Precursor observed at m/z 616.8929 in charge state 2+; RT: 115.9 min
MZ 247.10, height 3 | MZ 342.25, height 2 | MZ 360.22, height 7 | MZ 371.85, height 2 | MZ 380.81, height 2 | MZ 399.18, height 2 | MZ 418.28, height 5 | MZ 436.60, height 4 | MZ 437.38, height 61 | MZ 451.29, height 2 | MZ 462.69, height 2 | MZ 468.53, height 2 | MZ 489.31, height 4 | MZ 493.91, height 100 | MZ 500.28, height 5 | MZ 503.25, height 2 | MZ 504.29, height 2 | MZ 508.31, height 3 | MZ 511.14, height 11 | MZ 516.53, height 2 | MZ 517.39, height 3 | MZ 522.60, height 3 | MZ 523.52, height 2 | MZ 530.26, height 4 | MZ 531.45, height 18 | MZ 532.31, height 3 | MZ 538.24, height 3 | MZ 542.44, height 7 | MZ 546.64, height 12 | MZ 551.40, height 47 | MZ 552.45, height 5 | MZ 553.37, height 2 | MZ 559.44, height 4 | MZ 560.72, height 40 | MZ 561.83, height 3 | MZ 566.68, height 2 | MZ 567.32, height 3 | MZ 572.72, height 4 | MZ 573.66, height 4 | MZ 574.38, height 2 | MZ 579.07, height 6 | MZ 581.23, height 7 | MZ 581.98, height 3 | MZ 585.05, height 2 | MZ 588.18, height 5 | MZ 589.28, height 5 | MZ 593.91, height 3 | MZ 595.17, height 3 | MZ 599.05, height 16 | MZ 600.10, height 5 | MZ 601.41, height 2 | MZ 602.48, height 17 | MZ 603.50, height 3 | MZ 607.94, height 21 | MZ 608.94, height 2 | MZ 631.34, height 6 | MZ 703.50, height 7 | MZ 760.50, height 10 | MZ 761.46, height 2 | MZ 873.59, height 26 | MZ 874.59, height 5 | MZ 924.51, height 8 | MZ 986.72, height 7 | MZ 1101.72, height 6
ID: [TMTpro]-ALLTGLLDL, firm, 99%
Modifications: a TMTpro tag on the N-terminus; Calculated monoisotopic mass: 1231.7712 Da; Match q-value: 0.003; Source protein: 4-aminobutyrate aminotransferase, mitochondrial (ABAT, P80404); Taxon: Homo sapiens
Peak identities:
MZ 247.10, height 3, label y2 | MZ 342.25, height 2, label y3-18 | MZ 360.22, height 7, label y3 | MZ 371.85, height 2, label ? | MZ 380.81, height 2, label ? | MZ 399.18, height 2, label ? | MZ 418.28, height 5, label ? | MZ 436.60, height 4, label ? | MZ 437.38, height 61, label ? | MZ 451.29, height 2, label ? | MZ 462.69, height 2, label ? | MZ 468.53, height 2, label ? | MZ 489.31, height 4, label b2 | MZ 493.91, height 100, label ? | MZ 500.28, height 5, label ? | MZ 503.25, height 2, label ? | MZ 504.29, height 2, label ? | MZ 508.31, height 3, label ? | MZ 511.14, height 11, label ? | MZ 516.53, height 2, label ? | MZ 517.39, height 3, label ? | MZ 522.60, height 3, label ? | MZ 523.52, height 2, label ? | MZ 530.26, height 4, label y5 | MZ 531.45, height 18, label ? | MZ 532.31, height 3, label ? | MZ 538.24, height 3, label ? | MZ 542.44, height 7, label ? | MZ 546.64, height 12, label ? | MZ 551.40, height 47, label ? | MZ 552.45, height 5, label ? | MZ 553.37, height 2, label ? | MZ 559.44, height 4, label ? | MZ 560.72, height 40, label ? | MZ 561.83, height 3, label ? | MZ 566.68, height 2, label ? | MZ 567.32, height 3, label ? | MZ 572.72, height 4, label ? | MZ 573.66, height 4, label ? | MZ 574.38, height 2, label a3 | MZ 579.07, height 6, label ? | MZ 581.23, height 7, label ? | MZ 581.98, height 3, label ? | MZ 585.05, height 2, label ? | MZ 588.18, height 5, label ? | MZ 589.28, height 5, label ? | MZ 593.91, height 3, label ? | MZ 595.17, height 3, label ? | MZ 599.05, height 16, label ? | MZ 600.10, height 5, label ? | MZ 601.41, height 2, label ? | MZ 602.48, height 17, label b3 | MZ 603.50, height 3, label b3 isotope | MZ 607.94, height 21, label parent-18^2 | MZ 608.94, height 2, label ? | MZ 631.34, height 6, label y6 | MZ 703.50, height 7, label b4 | MZ 760.50, height 10, label b5 | MZ 761.46, height 2, label b5 isotope | MZ 873.59, height 26, label b6 | MZ 874.59, height 5, label b6 isotope | MZ 924.51, height 8, label ? | MZ 986.72, height 7, label b7 | MZ 1101.72, height 6, label b8

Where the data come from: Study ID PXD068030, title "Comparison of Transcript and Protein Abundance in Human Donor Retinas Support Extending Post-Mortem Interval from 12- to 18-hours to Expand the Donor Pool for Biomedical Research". The origin of the sample is Homo sapiens. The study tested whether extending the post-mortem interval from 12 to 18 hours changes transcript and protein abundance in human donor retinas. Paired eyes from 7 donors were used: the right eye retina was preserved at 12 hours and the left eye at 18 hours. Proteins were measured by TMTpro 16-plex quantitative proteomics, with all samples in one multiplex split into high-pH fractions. The peptides result from digestion with trypsin. Run on Orbitrap Eclipse, fragmented with CID. Fragments were measured at unit resolution, so match them within 0.5 m/z.